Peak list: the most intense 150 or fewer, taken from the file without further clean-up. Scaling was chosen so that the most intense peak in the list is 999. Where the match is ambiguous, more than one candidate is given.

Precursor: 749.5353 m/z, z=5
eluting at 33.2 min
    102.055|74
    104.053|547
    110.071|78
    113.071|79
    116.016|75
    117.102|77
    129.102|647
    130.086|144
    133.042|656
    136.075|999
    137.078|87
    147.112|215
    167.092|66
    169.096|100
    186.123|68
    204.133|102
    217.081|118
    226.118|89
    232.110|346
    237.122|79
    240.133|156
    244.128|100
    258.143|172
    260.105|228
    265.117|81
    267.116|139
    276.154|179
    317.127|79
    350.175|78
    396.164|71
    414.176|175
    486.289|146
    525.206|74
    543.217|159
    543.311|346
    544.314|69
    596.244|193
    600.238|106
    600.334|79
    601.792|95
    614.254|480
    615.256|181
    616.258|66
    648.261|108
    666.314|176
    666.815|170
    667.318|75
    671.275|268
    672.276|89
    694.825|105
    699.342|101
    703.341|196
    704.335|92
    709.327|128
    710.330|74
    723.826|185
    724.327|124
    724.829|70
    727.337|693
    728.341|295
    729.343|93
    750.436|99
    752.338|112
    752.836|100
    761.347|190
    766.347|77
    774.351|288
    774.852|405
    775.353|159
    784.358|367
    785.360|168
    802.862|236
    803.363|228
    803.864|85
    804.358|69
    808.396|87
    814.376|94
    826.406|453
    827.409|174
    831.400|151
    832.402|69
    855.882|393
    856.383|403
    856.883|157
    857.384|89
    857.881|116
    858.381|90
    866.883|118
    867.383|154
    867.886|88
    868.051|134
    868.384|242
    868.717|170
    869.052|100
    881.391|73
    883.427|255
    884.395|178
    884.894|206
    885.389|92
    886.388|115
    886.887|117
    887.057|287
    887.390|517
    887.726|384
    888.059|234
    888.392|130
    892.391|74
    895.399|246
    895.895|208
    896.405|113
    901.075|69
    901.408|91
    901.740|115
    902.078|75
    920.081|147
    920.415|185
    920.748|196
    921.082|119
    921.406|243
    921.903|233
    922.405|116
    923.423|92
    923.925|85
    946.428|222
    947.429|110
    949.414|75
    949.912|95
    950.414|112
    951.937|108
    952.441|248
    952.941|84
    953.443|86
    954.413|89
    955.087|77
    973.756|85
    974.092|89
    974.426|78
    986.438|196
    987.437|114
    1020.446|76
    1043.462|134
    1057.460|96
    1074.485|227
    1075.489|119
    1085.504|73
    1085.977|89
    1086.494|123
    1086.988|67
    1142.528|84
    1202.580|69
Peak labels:
- 102.06: a1
- 104.05: immonium M
- 110.07: immonium H
- 129.10: y1-H2O
- 130.09: y1-NH3
- 133.04: immonium C(cam)
- 136.08: immonium Y
- 137.08: immonium Y isotope
- 147.11: y1
- 217.08: int. SE
- 232.11: int. VC[+57.0215]-CO
- 237.12: int. YT-CO
- 258.14: y2-H2O
- 260.11: int. VC[+57.0215]
- 265.12: int. YT
- 276.15: y2
- 317.13: int. C[+57.0215]VG
- 396.16: b3-H2O
- 414.18: b3
- 486.29: y4
- 525.21: b4-H2O
- 543.22: b4
- 543.31: y5
- 544.31: y5 isotope
- 596.24: b5-H2O
- 601.79: y10 2+
- 614.25: b5
- 615.26: b5 isotope
- 616.26: b5 2nd isotope
- 666.31: y11 2+
- 666.82: y11 2+ isotope
- 667.32: y11 2+ 2nd isotope
- 699.34: a6
- 703.34: y6
- 709.33: b6-H2O
- 710.33: b6-H2O isotope
- 723.83: y12 2+
- 724.33: y12 2+ isotope
- 724.83: y12 2+ 2nd isotope
- 727.34: b6
- 728.34: b6 isotope
- 729.34: b6 2nd isotope
- 774.35: y13 2+
- 774.85: y13 2+ isotope
- 775.35: y13 2+ 2nd isotope
- 808.40: b7-H2O
- 814.38: y7-NH3
- 826.41: b7
- 827.41: b7 isotope
- 831.40: y7
- 832.40: y7 isotope
- 855.88: y14 2+
- 856.38: y14 2+ isotope
- 856.88: y14 2+ 2nd isotope
- 857.38: y14 2+ 3rd isotope
- 868.05: y21 3+
- 868.38: y21 3+ isotope
- 868.72: y21 3+ 2nd isotope
- 869.05: y21 3+ 3rd isotope
- 886.39: b15-H2O 2+
- 886.89: b15-H2O 2+ isotope
- 887.06: y22 3+
- 887.39: y22 3+ isotope
- 887.73: y22 3+ 2nd isotope
- 888.06: y22 3+ 3rd isotope
- 895.40: b15 2+
- 895.90: b15 2+ isotope
- 920.08: y23 3+
- 920.42: y23 3+ isotope
- 920.75: y23 3+ 2nd isotope
- 921.08: y23 3+ 3rd isotope
- 921.41: y15 2+
- 921.90: y15 2+ isotope
- 922.41: y15 2+ 2nd isotope
- 946.43: y8
- 947.43: y8 isotope
- 951.94: b16 2+
- 986.44: b8
- 987.44: b8 isotope
- 1057.46: y9-NH3
- 1074.49: y9
- 1075.49: y9 isotope
- 1085.50: b9
- 1085.98: y18 2+
- 1142.53: b10
- 1202.58: y10
Proposed sequence: EFHEAIVC[+57.0215]VGMDK[+57.0215]SEIMYTDEKQDQC[+57.0215]GPLEK (0.30); or EFHEAIVC[+57.0215]VGM[+57.0215]DKSEIMYTDEKQDQC[+57.0215]GPLEK (0.20); or EFHEAIVC[+57.0215]VGMD[+57.0215]KSEIMYTDEKQDQC[+57.0215]GPLEK (0.15)

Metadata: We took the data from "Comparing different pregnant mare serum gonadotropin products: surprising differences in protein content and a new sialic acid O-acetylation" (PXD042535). Organism: Equus caballus. 50 µg of each product digested by modified FASP (3K MWCO filter, DTT reduction, iodoacetamide alkylation) with trypsin or GluC for 16 h, C18 ZipTip desalting; LC-MS/MS on Q Exactive. Sample details: material: pregnant mare serum gonadotropin product; product: company B. Enzymatic digestion was performed using trypsin. Measurements were performed with Q Exactive as the instrument.